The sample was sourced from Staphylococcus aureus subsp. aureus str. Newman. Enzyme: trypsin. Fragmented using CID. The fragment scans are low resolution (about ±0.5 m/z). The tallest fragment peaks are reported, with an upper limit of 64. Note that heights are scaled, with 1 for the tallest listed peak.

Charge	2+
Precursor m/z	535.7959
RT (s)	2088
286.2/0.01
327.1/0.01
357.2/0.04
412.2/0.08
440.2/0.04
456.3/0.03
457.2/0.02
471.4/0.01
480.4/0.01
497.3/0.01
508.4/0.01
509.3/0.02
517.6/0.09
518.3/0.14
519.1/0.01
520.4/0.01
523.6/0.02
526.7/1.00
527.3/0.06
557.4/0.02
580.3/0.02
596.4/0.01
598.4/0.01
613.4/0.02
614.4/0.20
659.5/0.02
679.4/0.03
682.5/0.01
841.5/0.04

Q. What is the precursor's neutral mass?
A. Using (m/z − 1.00728) × 2, the mass is 1069.577 Da.

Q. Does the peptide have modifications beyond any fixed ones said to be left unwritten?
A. Yes, it carries a heavy SILAC label on R11.

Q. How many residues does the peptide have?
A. 11 residues in total.

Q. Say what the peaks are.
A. 286.2 = y2, 357.2 = y3, 456.3 = y4, 614.4 = y6, 841.5 = y9, 412.2 = y9-H2O++, 440.2 = b5-NH3, 526.7 = precursor-H2O++

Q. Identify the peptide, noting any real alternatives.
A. QTGGIGTVATR[+10.0083]
Reliability: 99%

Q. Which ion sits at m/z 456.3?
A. The m/z 456.3 peak is y4, meaning the last 4 residues (VATR), charge 1+.

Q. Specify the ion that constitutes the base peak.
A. The annotation at m/z 526.7 is precursor-H2O++, which stands for the whole peptide after loss of water.

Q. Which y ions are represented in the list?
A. y2, y3, y4, y6 and y9.

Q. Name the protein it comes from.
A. DNA topoisomerase 3 (topB, Q99S17), residues 495 to 505.